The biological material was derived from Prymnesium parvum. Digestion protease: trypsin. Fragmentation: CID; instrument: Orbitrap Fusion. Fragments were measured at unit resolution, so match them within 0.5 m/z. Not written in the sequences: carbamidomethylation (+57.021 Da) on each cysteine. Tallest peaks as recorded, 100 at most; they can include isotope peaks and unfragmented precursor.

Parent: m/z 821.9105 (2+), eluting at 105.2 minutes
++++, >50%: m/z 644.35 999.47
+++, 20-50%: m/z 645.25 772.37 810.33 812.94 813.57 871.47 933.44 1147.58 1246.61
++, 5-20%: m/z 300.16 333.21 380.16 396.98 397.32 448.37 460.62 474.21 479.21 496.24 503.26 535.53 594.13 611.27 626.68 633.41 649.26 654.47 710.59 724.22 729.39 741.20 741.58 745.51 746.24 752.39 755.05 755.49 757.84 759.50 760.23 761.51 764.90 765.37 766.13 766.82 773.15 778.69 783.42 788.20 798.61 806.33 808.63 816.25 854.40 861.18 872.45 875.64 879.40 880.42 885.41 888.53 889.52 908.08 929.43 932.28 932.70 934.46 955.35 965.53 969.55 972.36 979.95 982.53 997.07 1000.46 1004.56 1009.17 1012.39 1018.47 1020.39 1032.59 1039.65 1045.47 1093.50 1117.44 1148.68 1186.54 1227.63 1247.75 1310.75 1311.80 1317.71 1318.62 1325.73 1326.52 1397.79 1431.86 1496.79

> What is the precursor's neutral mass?
A neutral mass of 1641.806 Da follows from (m/z − 1.00728) × 2.

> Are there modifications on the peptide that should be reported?
No reportable modification.

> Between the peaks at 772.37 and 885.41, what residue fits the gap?
The match is leucine or isoleucine (L/I): gap 113.04, residue mass 113.08.

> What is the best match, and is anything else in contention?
{"NPNAVDFLQPVDWK": "99%"}

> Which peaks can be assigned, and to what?
- 333.21: y2
- 644.35: y5
- 772.37: y6
- 885.41: y7
- 1032.59: y8
- 1147.58: y9
- 1246.61: y10
- 1317.71: y11
- 1431.86: y12
- 764.90: y13^2
- 397.32: b4
- 496.24: b5
- 611.27: b6
- 871.47: b8
- 999.47: b9
- 1310.75: b12
- 1496.79: b13
- 380.16: b4-17
- 479.21: b5-17
- 854.40: b8-17
- 982.53: b9-17
- 812.94: prec-18^2
- 645.25: y5 isotope
- 872.45: b8 isotope
- 1000.46: b9 isotope
- 1148.68: y9 isotope
- 1247.75: y10 isotope
- 1311.80: b12 isotope
- 1318.62: y11 isotope

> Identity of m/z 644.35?
Ion: y5. m/z: 644.35. Corresponds to the last 5 residues (PVDWK), charge 1+.

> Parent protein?
Bromo domain-containing protein (AB1Y20_006605, A0AB34J0A4), residues 34 to 47.

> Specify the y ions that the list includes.
y2, y5, y6, y7, y8, y9, y10, y11, y12 and y13.

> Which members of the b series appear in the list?
b4, b5, b6, b8, b9, b12 and b13.